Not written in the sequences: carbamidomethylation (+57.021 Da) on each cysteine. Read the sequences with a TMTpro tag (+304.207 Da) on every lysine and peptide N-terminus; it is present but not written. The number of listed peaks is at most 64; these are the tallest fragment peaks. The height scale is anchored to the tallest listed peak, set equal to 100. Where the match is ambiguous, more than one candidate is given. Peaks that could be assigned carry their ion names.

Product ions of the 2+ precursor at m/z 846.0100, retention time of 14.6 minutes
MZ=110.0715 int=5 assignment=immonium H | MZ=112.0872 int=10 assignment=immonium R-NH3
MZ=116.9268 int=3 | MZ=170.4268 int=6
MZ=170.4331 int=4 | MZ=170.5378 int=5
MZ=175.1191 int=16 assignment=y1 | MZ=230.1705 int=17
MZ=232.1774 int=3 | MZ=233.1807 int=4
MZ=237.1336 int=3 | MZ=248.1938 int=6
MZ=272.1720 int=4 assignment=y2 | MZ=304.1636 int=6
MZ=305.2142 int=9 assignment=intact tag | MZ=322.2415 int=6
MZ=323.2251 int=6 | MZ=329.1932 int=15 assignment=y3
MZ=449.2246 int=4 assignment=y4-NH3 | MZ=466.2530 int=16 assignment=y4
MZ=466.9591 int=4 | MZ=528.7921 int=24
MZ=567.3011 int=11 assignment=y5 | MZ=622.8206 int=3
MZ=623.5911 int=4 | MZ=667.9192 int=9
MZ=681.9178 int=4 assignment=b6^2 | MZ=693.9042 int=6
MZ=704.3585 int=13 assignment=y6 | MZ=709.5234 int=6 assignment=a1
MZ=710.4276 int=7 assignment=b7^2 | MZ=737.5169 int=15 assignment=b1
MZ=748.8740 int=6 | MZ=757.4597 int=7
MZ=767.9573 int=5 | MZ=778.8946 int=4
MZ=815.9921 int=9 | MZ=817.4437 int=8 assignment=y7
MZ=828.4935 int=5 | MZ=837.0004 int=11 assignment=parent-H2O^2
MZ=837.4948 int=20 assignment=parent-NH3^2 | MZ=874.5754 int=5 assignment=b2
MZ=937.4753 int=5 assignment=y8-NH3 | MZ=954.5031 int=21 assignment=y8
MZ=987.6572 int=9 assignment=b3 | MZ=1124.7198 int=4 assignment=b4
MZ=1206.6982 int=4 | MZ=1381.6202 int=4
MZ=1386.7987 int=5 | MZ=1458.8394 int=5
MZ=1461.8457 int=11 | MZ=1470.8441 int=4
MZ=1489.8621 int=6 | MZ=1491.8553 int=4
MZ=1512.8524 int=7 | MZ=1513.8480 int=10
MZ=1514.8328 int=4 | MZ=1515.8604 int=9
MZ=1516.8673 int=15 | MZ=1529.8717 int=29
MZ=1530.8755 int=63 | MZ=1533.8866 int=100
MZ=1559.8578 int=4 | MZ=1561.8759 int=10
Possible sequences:
1) KHLHTHGPR (0.99)
Modifications: only the fixed ones | Molecular formula: C63[13C]14H125N21[15N]4O17 | Monoisotopic mass: 1690.0036 Da | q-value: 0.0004 | Protein match: Transcriptional repressor protein YY1 (YY1, P25490) | Protein positions: 315-323 | Observed mass: 1690.005 Da | Order taken from the database: none

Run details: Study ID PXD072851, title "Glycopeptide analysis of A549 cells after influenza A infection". Sample conditions: organism: Homo sapiens; influenza A virus; strain: A549; material: cells; fraction: F13. The digesting enzyme was trypsin. MS/MS fragmentation: HCD.